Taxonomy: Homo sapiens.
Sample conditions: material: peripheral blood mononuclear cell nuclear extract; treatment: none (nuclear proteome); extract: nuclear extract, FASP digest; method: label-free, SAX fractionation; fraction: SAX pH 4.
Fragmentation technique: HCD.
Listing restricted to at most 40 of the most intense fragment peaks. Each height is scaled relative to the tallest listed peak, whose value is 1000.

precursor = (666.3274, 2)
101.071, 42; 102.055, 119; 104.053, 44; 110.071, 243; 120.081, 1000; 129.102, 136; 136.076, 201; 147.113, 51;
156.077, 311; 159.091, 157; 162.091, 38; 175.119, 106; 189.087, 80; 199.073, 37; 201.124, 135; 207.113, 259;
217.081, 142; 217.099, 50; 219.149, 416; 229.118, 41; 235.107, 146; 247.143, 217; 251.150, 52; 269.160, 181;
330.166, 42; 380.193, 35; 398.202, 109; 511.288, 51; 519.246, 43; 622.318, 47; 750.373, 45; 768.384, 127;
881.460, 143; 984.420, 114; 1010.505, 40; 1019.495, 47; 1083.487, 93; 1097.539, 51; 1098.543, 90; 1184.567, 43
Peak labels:
ion	m/z
y1	156.077
y2	269.160
y3	398.202
y4	511.288
y6	768.384
y7	881.460
y8	1010.505
y9	1097.539
y10	1184.567
b2	235.107
y2-18	251.150
y3-18	380.193
y5-17	622.318
y6-18	750.373
b2-18	217.099
a2	207.113
internal-SE-28	189.087
internal-SE	217.081
internal-SEL	330.166
Q immonium	101.071
E immonium	102.055
H immonium	110.071
F immonium	120.081
Peptide candidates:
  FSSELEQIELH (firm)
Formula: C59H90N14O21; Precursor error: -0.2 ppm; Organism: Homo sapiens; Stretches of unproven order: E6-Q7